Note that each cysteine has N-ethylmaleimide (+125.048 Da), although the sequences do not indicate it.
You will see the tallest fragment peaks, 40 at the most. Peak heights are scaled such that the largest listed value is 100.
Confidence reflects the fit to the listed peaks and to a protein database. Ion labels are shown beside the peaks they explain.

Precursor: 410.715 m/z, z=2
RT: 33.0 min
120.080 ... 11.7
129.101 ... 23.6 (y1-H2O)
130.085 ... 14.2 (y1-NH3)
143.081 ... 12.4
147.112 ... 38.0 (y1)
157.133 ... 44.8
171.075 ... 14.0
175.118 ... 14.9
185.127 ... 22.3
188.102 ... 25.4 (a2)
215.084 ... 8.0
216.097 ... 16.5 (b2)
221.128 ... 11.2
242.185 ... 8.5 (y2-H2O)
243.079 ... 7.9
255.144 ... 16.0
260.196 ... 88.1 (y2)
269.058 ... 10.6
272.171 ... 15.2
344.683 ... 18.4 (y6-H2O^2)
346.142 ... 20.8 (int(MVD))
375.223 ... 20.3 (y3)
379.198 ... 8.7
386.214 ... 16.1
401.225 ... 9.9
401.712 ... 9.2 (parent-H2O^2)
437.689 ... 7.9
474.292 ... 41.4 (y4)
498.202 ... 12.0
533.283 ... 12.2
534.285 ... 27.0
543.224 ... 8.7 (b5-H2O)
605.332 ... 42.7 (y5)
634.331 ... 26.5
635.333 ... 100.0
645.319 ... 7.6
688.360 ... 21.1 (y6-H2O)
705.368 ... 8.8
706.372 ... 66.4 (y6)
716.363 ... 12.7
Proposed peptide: NTMVDIK (0.99)
Share of listed intensity explained: 51% | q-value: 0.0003 | Neutral mass: 819.415 Da

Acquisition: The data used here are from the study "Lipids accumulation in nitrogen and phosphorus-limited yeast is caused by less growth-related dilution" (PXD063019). Species in the dataset: Yarrowia lipolytica and Rhodotorula toruloides. The peptides come from proteins digested with trypsin. Fragmentation = HCD.